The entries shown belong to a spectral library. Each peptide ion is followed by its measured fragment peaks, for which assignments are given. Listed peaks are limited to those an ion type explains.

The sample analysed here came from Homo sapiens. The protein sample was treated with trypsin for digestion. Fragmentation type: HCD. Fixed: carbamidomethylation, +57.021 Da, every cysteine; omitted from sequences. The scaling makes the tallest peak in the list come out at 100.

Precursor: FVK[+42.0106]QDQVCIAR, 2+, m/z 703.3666
1) moz = 143.118, h = 8, label = K(ac) immonium
2) moz = 175.119, h = 17, label = y1
3) moz = 219.149, h = 53, label = a2
4) moz = 246.155, h = 22, label = y2
5) moz = 247.142, h = 13, label = b2
6) moz = 270.181, h = 11, label = VK[+42.0106] internal
7) moz = 299.171, h = 24, label = K[+42.0106]Q internal
8) moz = 359.240, h = 12, label = y3
9) moz = 414.198, h = 9, label = K[+42.0106]QD internal
10) moz = 417.252, h = 31, label = b3
11) moz = 519.270, h = 40, label = y4
12) moz = 571.786, h = 8, label = b9-H2O++
13) moz = 580.297, h = 55, label = y9++
14) moz = 618.340, h = 20, label = y5
15) moz = 660.330, h = 23, label = b5
16) moz = 746.396, h = 28, label = y6
17) moz = 861.424, h = 70, label = y7
18) moz = 972.452, h = 17, label = y8-NH3
19) moz = 989.481, h = 100, label = y8
20) moz = 1159.587, h = 72, label = y9
How sure: probable, 95%

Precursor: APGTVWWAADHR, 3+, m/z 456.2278
1) moz = 110.072, h = 10, label = H immonium
2) moz = 141.103, h = 11, label = a2
3) moz = 155.082, h = 5, label = PG internal
4) moz = 159.092, h = 53, label = W immonium
5) moz = 169.098, h = 6, label = b2
6) moz = 175.120, h = 31, label = y1
7) moz = 238.119, h = 16, label = PGT-H2O internal
8) moz = 256.130, h = 8, label = PGT internal
9) moz = 286.154, h = 6, label = VW internal
10) moz = 294.168, h = 9, label = y2-H2O
11) moz = 312.179, h = 100, label = y2
12) moz = 355.200, h = 7, label = PGTV internal
13) moz = 427.207, h = 6, label = y3
14) moz = 498.243, h = 14, label = y4
15) moz = 569.281, h = 28, label = y5
16) moz = 755.361, h = 13, label = y6
How sure: secure, 99%

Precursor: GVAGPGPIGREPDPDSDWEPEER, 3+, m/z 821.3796
1) moz = 129.102, h = 73, label = a2
2) moz = 157.098, h = 59, label = b2
3) moz = 285.154, h = 29, label = b4
4) moz = 304.160, h = 28, label = y2
5) moz = 530.256, h = 79, label = y4
6) moz = 630.258, h = 50, label = y10++
7) moz = 745.673, h = 43, label = y20+++
8) moz = 815.366, h = 30, label = p-H2O+++
9) moz = 845.374, h = 39, label = y6
10) moz = 907.378, h = 34, label = y15++
11) moz = 1012.453, h = 61, label = y17++
12) moz = 1040.967, h = 53, label = y18++
13) moz = 1047.419, h = 37, label = y8
14) moz = 1089.493, h = 100, label = y19++
15) moz = 1118.000, h = 39, label = y20++
16) moz = 1118.496, h = 60, label = y20++ isotope
17) moz = 1153.505, h = 32, label = y21++
18) moz = 1259.518, h = 67, label = y10
How sure: secure, 98%

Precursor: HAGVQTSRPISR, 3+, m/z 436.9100
1) moz = 101.072, h = 4, label = Q immonium
2) moz = 110.072, h = 80, label = H immonium
3) moz = 112.087, h = 5, label = R-NH3 immonium
4) moz = 158.093, h = 2, label = y1-NH3
5) moz = 175.119, h = 12, label = y1
6) moz = 181.109, h = 19, label = a2
7) moz = 209.104, h = 27, label = b2
8) moz = 228.135, h = 2, label = y4-NH3++
9) moz = 365.193, h = 3, label = b4
10) moz = 430.906, h = 6, label = p-H2O+++
11) moz = 472.288, h = 12, label = y4
12) moz = 472.768, h = 5, label = y8++
13) moz = 522.302, h = 3, label = y9++
14) moz = 541.808, h = 3, label = y10-H2O++
15) moz = 550.813, h = 65, label = y10++
16) moz = 577.327, h = 5, label = y11-H2O++
17) moz = 586.331, h = 100, label = y11++
18) moz = 611.363, h = 2, label = y5-NH3
19) moz = 698.396, h = 4, label = y6-NH3
20) moz = 799.443, h = 8, label = y7-NH3
21) moz = 927.503, h = 4, label = y8-NH3
How sure: secure, 99%

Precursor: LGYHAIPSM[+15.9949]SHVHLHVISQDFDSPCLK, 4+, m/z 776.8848
1) moz = 110.072, h = 100, label = H immonium
2) moz = 120.081, h = 20, label = F immonium
3) moz = 129.103, h = 14, label = y1-H2O
4) moz = 136.076, h = 25, label = Y immonium
5) moz = 147.113, h = 15, label = y1
6) moz = 216.098, h = 9, label = SQ internal
7) moz = 258.091, h = 11, label = PC internal
8) moz = 331.125, h = 10, label = SQD internal
9) moz = 443.240, h = 15, label = a4
10) moz = 471.236, h = 17, label = b4
11) moz = 514.278, h = 9, label = a5
12) moz = 517.281, h = 50, label = y4
13) moz = 542.273, h = 43, label = b5
14) moz = 566.284, h = 42, label = b15+++
15) moz = 599.307, h = 20, label = b16+++
16) moz = 604.313, h = 54, label = y5
17) moz = 627.361, h = 9, label = a6
18) moz = 655.357, h = 50, label = b6
19) moz = 719.340, h = 36, label = y6
20) moz = 723.852, h = 21, label = b13++
21) moz = 724.354, h = 23, label = b13++ isotope
22) moz = 747.042, h = 15, label = b20+++
23) moz = 780.393, h = 35, label = b14++
24) moz = 848.923, h = 37, label = b15++
25) moz = 866.409, h = 34, label = y7
26) moz = 898.458, h = 15, label = b16++
27) moz = 981.435, h = 46, label = y8
28) moz = 1092.469, h = 13, label = y9-NH3
29) moz = 1109.494, h = 14, label = y9
30) moz = 1196.526, h = 64, label = y10
How sure: secure, 98%